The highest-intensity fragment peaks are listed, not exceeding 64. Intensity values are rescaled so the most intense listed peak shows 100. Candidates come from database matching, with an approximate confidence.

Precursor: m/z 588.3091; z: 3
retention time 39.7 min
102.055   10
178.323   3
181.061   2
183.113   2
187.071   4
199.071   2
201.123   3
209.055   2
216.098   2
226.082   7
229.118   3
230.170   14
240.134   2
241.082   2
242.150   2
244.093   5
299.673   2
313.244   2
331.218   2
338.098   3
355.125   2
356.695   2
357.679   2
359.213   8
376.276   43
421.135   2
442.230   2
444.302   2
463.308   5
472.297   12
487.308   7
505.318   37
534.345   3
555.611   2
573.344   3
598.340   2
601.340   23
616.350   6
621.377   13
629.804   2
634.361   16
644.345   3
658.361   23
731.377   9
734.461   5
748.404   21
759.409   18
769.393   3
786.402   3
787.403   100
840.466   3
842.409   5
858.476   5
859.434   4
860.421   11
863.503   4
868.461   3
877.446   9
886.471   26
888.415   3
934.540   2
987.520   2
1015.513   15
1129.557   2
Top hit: [+229.1629]-ELEGEVENEQ[+0.9840]K[+229.1629]
Match confidence: 0.99
Mods: a TMT 6/10/11-plex tag on the N-terminus, deamidation on Q10 and a TMT 6/10/11-plex tag on K11
Intensity explained: 84%
Cleavages seen: 10 of 10
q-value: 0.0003
Observed mass: 1761.905 Da
Residues the ladder does not order: none
Fragment assignments: {"376.276": "y1", "505.318": "y2", "634.361": "y3", "748.404": "y4", "877.446": "y5", "359.213": "b1", "472.297": "b2", "601.340": "b3", "658.361": "b4", "787.403": "b5", "886.471": "b6", "1015.513": "b7", "1129.557": "b8", "487.308": "y2-H2O", "616.350": "y3-H2O", "731.377": "y4-NH3", "859.434": "y5-H2O", "860.421": "y5-NH3", "769.393": "b5-H2O", "868.461": "b6-H2O", "331.218": "a1", "444.302": "a2", "573.344": "a3", "759.409": "a5", "858.476": "a6", "987.520": "a7", "187.071": "internal EG", "201.123": "internal EV-CO", "216.098": "internal EN-CO", "226.082": "internal EN-H2O", "229.118": "internal EV", "244.093": "internal EN", "102.055": "imm E", "230.170": "cleaved tag"}

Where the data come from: organism=Mus musculus. Experimental condition: strain: C57BL/6J; material: quadriceps muscle; extract: TiO2 phosphopeptide enrichment (acetyl-lysine flow-through); sex: male; mixed groups: young, aged, aged + Corylin, pooled reference. The proteins had been digested by trypsin. Tandem mass spectra were obtained on Orbitrap Fusion Lumos.